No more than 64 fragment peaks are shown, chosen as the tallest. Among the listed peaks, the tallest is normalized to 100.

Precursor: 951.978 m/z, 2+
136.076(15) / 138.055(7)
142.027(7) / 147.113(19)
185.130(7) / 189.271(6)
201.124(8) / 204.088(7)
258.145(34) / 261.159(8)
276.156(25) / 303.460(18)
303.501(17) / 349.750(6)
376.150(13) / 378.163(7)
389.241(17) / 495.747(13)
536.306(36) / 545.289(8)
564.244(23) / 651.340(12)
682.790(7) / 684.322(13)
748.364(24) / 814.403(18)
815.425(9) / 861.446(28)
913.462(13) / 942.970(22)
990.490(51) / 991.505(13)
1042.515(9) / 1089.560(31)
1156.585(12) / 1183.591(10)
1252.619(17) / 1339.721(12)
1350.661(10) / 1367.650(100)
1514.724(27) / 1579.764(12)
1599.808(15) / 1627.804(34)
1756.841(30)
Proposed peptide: ERYDAIIEVYDFLEK
Probability correct: 90%
Other candidates: REYDAIIEVYDFLEK - 10%
Modifications: none | Molecular formula: C88H131N19O28 | Theoretical neutral mass: 1901.9411 Da | Share of listed intensity explained: 80% | Cleavages seen: 10 of 14 | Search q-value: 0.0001 | Species: Drosophila melanogaster | Neutral mass: 1901.941 Da | Order taken from the database: E1-D4, A5-I6
Peak labels for the leading candidate: {"Y immonium": 136.076, "y1": 147.113, "internal-AI": 185.130, "y2-H2O": 258.145, "internal-FL": 261.159, "y2": 276.156, "y3": 389.241, "b8²⁺": 495.747, "y4": 536.306, "b9²⁺": 545.289, "b4": 564.244, "y5": 651.340, "b11²⁺": 684.322, "b6": 748.364, "y6": 814.403, "b7": 861.446, "y7": 913.462, "parent-H2O²⁺": 942.970, "b8": 990.490, "y8": 1042.515, "b9": 1089.560, "b10": 1252.619, "y11": 1339.721, "b11": 1367.650, "b12": 1514.724, "y13-H2O": 1599.808, "b13": 1627.804, "b14": 1756.841}

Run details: Origin (species): Drosophila melanogaster. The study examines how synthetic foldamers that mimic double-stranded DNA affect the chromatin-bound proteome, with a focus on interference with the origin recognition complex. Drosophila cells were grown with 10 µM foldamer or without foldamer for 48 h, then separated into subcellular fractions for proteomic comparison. Digestion protease: trypsin. MS2 spectra: HCD, acquired on Q Exactive HF.